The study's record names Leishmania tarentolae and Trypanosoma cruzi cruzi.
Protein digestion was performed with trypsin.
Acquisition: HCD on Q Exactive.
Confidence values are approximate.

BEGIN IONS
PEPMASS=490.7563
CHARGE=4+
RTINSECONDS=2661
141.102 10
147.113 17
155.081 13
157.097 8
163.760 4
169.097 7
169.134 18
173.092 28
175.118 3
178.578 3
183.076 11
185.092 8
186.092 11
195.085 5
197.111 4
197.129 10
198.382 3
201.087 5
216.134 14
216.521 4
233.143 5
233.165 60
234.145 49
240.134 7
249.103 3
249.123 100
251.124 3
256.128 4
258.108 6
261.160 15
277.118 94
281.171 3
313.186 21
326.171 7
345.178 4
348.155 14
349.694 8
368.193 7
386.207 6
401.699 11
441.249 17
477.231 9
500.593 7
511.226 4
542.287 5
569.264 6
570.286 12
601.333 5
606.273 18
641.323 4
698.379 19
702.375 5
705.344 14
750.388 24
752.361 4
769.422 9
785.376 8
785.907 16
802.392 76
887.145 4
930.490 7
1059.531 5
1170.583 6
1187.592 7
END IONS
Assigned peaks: y1+ (147.113); y2+ (234.145); y4+ (477.231); y5+ (606.273); y6+ (705.344); y7+ (802.392); y7++ (401.699); y8+ (930.490); y9+ (1059.531); y10+ (1187.592); y13++ (750.388); y13+++ (500.593); y14++ (785.907); b2+ (261.160); y2-H2O+ (216.134); y3-H2O+ (345.178); y3-H2O++ (173.092); a2+ (233.165); int(AP-CO) (141.102); int(PS-CO) (157.097); int(AP) (169.097); int(PV-CO) (169.134); int(EA-H2O) (183.076); int(PS) (185.092); int(PV) (197.129); int(EA) (201.087); int(FE-CO) (249.123); int(APS) (256.128); int(QE) (258.108); int(FE) (277.118); int(PSK) (313.186); int(PVE) (326.171); int(FEA) (348.155); int(KQE-H2O) (368.193); int(KQE) (386.207); int(PSKQ) (441.249); int(PSKQE) (570.286); int(PSKQEK) (698.379)
Proposed peptide: IFEAPSKQEKPVENESK
Estimated probability: 99%
Chemical formula: C86H138N22O30
Calculated mass: 1958.9949 Da
Error: +0.6 ppm
Intensity explained: 84%
Bonds covered: 12 of 16
From protein: Protein P18, mitochondrial (Q25423)
Precursor neutral mass: 1958.996 Da